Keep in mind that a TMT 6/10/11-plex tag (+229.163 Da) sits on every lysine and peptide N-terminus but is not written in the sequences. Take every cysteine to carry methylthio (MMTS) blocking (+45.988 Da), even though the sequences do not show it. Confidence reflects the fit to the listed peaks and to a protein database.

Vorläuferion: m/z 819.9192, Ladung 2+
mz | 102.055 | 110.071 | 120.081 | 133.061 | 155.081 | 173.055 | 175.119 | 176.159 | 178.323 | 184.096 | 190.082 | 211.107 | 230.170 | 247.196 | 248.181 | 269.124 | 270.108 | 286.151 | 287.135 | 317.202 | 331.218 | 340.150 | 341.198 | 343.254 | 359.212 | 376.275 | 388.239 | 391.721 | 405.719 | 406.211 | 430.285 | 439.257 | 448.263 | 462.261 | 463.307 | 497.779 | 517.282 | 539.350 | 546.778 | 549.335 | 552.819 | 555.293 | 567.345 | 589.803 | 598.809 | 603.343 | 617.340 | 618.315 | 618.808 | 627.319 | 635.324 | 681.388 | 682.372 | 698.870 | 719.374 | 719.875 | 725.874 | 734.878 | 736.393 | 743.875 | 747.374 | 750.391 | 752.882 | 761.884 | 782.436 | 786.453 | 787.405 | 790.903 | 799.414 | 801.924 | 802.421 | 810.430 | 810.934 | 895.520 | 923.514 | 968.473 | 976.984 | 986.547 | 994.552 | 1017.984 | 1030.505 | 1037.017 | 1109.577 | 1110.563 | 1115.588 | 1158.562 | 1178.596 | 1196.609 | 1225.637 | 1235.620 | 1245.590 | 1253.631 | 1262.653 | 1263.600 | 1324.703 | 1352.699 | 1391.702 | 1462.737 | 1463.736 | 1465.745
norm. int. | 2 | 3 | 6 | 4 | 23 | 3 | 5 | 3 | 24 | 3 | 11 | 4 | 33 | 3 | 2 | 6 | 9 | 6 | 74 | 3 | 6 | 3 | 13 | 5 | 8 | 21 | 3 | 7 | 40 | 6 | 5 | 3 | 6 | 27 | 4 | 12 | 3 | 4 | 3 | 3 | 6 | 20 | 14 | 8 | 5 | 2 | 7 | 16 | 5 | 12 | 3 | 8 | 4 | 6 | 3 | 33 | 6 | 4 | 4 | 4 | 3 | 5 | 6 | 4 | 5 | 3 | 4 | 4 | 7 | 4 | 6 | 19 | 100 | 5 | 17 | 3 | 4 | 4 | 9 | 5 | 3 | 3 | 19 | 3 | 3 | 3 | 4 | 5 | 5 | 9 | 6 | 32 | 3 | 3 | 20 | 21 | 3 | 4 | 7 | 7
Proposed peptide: LSHNELADSGVPGN, secure, 99%
Modified residues: only the fixed ones | Calculated mass: 1637.8212 Da | Error: +1.6 ppm | Backbone bonds with an ion: 13 of 13 | Protein's organism: Mus musculus | Measured neutral mass: 1637.824 Da | Specificity: one end was not made by the enzyme | Order not shown by the fragments: none
Ion assignments: {"102.055": "Imm-E", "110.071": "Imm-H", "133.061": "y1+", "173.055": "y2-NH3+", "190.082": "y2+", "230.170": "intact tag", "269.124": "y3-H2O+", "270.108": "y3-NH3+", "287.135": "y3+", "343.254": "b1+", "430.285": "b2+", "497.779": "b7++", "539.350": "a3+", "546.778": "b8-NH3++", "549.335": "b3-H2O+", "555.293": "b8++", "567.345": "b3+", "589.803": "b9-H2O++", "598.809": "b9++", "618.315": "b10-H2O++", "618.808": "b10-NH3++", "627.319": "b10++", "681.388": "b4+", "782.436": "a5+", "810.430": "b5+", "895.520": "a6+", "923.514": "b6+", "994.552": "b7+", "1109.577": "b8+", "1178.596": "b9-H2O+", "1196.609": "b9+", "1225.637": "a10+", "1235.620": "b10-H2O+", "1253.631": "b10+", "1324.703": "a11+", "1352.699": "b11+"}

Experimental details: Species: Mus musculus. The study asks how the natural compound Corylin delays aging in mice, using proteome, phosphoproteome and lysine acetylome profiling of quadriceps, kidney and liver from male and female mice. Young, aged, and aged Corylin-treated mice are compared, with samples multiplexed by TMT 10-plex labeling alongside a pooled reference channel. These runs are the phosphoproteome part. Experimental condition: strain: C57BL/6J; material: quadriceps muscle; extract: TiO2 phosphopeptide enrichment (acetyl-lysine flow-through); sex: female; mixed groups: young, aged, aged + Corylin, pooled reference. Peptides were generated by digestion with trypsin. The instrument used was Orbitrap Fusion Lumos.